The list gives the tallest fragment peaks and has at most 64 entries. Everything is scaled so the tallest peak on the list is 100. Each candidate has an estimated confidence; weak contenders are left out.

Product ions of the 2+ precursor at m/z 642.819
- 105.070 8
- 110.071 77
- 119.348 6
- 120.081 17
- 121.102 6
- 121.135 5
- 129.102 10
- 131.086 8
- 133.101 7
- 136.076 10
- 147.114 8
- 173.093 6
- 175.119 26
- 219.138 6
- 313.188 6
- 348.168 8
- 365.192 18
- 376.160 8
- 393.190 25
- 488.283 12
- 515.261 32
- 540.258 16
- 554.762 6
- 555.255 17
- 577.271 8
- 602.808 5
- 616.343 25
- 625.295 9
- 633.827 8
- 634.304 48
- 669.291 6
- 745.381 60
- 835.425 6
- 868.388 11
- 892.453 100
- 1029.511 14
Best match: [Formyl]-LNHFEQAIER, probability 0.85
Mods: formylation on the N-terminus; Share of listed intensity explained: 77%; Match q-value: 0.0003; Protein: Mitochondrial inner membrane m-AAA protease component YTA12 (YTA12, P40341); Position in protein: 581-590; Observed mass: 1283.623 Da; Stretches of unproven order: L1-N2, I8-E9
Fragment matches: 110.071 -> H immonium, 120.081 -> F immonium, 175.119 -> y1, 313.188 -> internal QAI, 365.192 -> a3, 376.160 -> b3-NH3, 393.190 -> b3, 488.283 -> y4, 515.261 -> y8^2, 540.258 -> b4, 616.343 -> y5, 634.304 -> precursor-NH3^2, 669.291 -> b5, 745.381 -> y6, 868.388 -> b7, 892.453 -> y7, 1029.511 -> y8

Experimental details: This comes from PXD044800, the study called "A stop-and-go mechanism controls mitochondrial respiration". The sample is from Saccharomyces cerevisiae. Recorded for this sample: material: mitochondria. Digestion: trypsin. The peptides were measured on Orbitrap Exploris 480.